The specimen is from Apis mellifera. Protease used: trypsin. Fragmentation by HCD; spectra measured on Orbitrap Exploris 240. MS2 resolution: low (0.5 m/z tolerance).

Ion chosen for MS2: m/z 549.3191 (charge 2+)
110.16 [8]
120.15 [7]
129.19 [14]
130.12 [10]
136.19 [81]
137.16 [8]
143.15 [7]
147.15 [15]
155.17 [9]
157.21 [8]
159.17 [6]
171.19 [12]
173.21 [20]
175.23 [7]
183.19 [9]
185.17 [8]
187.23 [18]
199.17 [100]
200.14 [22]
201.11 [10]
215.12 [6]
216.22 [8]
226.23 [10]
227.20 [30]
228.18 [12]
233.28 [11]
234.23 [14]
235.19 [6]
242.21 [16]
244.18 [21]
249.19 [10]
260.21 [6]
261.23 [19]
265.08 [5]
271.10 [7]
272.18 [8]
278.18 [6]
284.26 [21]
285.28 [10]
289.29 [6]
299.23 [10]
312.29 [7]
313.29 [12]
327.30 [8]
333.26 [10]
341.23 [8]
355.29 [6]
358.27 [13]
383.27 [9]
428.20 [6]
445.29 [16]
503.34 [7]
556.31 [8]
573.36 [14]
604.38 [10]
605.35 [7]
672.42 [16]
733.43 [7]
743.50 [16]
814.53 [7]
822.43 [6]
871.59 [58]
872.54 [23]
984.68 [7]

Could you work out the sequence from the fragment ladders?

In neutral form, the 2+ precursor at m/z 549.3191 has a mass of 1096.624 Da.

y ladder from the C-terminus, baseline water + proton = 19.018:
y1 147.15: +128.13 = K/Q
y2 244.18: +97.03 = P
y3 358.27: +114.09 = N
y4 445.29: +87.02 = S
y5 573.36: +128.07 = K/Q
y6 672.42: +99.06 = V
y7 743.50: +71.08 = A
y8 814.53: +71.03 = A
y9 871.59: +57.06 = G
y10 984.68: +113.09 = L/I
What is left from the last y ion to MH+: 112.95 = L/I

b ions read from the N-terminal end; the starting point is a proton (1.007):
b2 227.20: +226.19 = a gap (could be E + P, or L/I + L/I, in either order)
b3 284.26: +57.06 = G
b4 355.29: +71.03 = A

Matched peptide: LLGAAVQSNPK. Calculated mass: 1096.624 Da. The mass differences alone cannot distinguish L from I or K from Q.

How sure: confident
What each peak is: 129.19: y1-H2O, 147.15: y1, 199.17: a2, 226.23: y2-H2O, 227.20: b2, 244.18: y2, 278.18: y5-H2O 2+, 284.26: b3, 327.30: a4, 341.23: y3-NH3, 355.29: b4, 358.27: y3, 428.20: y4-NH3, 445.29: y4, 556.31: y5-NH3, 573.36: y5, 672.42: y6, 743.50: y7, 814.53: y8, 871.59: y9, 872.54: y9 isotope, 984.68: y10